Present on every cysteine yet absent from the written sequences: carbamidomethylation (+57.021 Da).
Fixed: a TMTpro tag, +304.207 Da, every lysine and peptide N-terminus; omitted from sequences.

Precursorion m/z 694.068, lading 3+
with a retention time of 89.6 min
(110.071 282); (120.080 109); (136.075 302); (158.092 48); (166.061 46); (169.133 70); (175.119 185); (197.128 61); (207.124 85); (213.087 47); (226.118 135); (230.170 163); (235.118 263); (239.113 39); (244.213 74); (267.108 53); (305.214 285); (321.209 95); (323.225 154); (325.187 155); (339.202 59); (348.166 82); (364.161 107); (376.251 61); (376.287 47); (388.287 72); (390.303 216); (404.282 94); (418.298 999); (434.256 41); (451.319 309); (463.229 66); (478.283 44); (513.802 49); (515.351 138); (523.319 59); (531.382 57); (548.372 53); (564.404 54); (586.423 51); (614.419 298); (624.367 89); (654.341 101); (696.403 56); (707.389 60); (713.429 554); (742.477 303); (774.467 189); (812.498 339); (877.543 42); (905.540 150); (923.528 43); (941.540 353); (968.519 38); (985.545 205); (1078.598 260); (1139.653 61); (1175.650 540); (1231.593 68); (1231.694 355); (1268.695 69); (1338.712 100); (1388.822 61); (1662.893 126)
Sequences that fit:
  IPVQYPHEVPQISIR (prob. 0.99)
Mods: only the fixed ones
Bond coverage: 10 of 14
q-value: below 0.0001
Order taken from the database: P10-I14
Peak annotations: immonium H at 110.071 | immonium Y at 136.075 | y1-NH3 at 158.092 | internal PV-CO at 169.133 | y1 at 175.119 | internal PV at 197.128 | internal PH-CO at 207.124 | internal PQ at 226.118 | internal PH at 235.118 | internal HE-CO at 239.113 | internal HE at 267.108 | intact tag at 305.214 | internal PVQ at 325.187 | internal PQI at 339.202 | internal PHE at 364.161 | a1 at 390.303 | b1 at 418.298 | internal PHEV at 463.229 | b2 at 515.351 | a3 at 586.423 | b3 at 614.419 | y6-NH3 at 696.403 | y6 at 713.429 | b4 at 742.477 | y7 at 812.498 | a5 at 877.543 | b5 at 905.540 | y8-H2O at 923.528 | y8 at 941.540 | y9 at 1078.598 | b7 at 1139.653 | y10 at 1175.650 | b8 at 1268.695 | y11 at 1338.712 | y14 at 1662.893

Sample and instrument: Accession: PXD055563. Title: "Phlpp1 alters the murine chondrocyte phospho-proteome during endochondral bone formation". The biological material was derived from Mus musculus. Cell lysis in SDS/TEAB, S-trap trypsin digestion, TMTpro labelling, basic pH fractionation into 12 concatenated fractions; part analysed as total proteome, rest Fe-NTA phosphopeptide enriched; nanoLC C18 120 min gradient, Orbitrap Eclipse DDA. Sample conditions: material: chondrocytes; extract: total protein (unenriched); fraction: 09. The proteins had been digested by trypsin.